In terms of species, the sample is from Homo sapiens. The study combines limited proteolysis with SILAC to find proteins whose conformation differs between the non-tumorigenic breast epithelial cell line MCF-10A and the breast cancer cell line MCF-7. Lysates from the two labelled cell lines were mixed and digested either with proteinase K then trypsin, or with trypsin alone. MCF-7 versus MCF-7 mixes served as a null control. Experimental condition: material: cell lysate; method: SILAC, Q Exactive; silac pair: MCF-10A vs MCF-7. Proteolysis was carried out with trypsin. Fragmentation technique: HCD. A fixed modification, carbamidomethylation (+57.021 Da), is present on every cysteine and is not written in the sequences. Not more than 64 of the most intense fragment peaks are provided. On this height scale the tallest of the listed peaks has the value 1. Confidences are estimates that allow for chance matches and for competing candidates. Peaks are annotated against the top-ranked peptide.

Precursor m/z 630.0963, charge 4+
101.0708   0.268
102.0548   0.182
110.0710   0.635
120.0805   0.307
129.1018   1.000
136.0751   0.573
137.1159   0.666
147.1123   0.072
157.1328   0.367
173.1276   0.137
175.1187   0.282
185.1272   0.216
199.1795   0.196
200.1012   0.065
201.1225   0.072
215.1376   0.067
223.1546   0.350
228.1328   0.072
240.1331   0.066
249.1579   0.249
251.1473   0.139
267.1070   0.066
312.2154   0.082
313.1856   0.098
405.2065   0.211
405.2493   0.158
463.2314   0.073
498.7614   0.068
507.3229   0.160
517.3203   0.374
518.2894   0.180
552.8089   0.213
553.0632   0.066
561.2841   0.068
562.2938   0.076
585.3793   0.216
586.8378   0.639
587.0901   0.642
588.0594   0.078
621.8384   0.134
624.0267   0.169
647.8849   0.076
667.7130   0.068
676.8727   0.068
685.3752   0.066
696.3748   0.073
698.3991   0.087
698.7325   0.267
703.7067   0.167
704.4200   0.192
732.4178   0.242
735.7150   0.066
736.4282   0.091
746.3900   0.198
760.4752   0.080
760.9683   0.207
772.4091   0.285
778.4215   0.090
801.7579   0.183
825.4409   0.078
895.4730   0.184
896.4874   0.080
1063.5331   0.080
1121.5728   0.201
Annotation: 101.0708 is imm(Q) | 102.0548 is imm(E) | 136.0751 is imm(Y) | 157.1328 is a2 | 175.1187 is y1 | 185.1272 is b2 | 313.1856 is b3 | 405.2065 is y3 | 518.2894 is y4 | 561.2841 is y9++ | 698.3991 is b12++ | 732.4178 is y6 | 801.7579 is y20+++ | 895.4730 is y7 | 1121.5728 is y9
Best candidate: LAQIQQAKKEKEPEYTLLTER via the M+1 peak
Est. probability: 0.90
Elemental formula: C111H186N30O36
Protein match: Double-stranded RNA-binding protein Staufen homolog 1 (STAU1, O95793)
Residues: 291-311
Precursor neutral mass: 2516.356 Da (M+1 peak)
Residues whose order the peaks leave open: I4-E12, P13-E14, T16-L17, T19-E20